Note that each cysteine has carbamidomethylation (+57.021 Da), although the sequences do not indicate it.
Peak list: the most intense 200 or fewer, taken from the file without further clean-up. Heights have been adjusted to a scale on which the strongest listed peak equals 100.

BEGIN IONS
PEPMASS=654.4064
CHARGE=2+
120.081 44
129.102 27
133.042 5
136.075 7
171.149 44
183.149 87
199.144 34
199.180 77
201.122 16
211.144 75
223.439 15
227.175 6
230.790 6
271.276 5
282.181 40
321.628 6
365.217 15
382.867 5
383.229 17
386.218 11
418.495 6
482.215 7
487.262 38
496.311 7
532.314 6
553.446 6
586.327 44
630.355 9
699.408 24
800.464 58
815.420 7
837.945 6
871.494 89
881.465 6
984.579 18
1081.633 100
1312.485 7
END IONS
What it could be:
1. LIPLATLVTPNR (firm, 99%)
Theoretical neutral mass: 1306.7973 Da
Backbone bonds with an ion: 8 of 11
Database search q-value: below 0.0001
Stretches of unproven order: P10-R12
Peak labels:
* 183.149 = IP-CO internal
* 199.180 = a2
* 201.122 = VT internal
* 211.144 = IP internal
* 227.175 = b2
* 282.181 = PLA internal
* 383.229 = PLAT internal
* 386.218 = y3
* 487.262 = y4
* 496.311 = PLATL internal
* 532.314 = y10-H2O(2+)
* 586.327 = y5
* 699.408 = y6
* 800.464 = y7
* 871.494 = y8
* 984.579 = y9
* 1081.633 = y10

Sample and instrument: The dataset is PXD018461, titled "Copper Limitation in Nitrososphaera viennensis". Sample: Nitrososphaera viennensis EN76. Digestion protease: trypsin. Mass spectrometer: Q Exactive Plus. Multiply charged fragments may be listed at their singly charged m/z, since the data were charge-deconvoluted.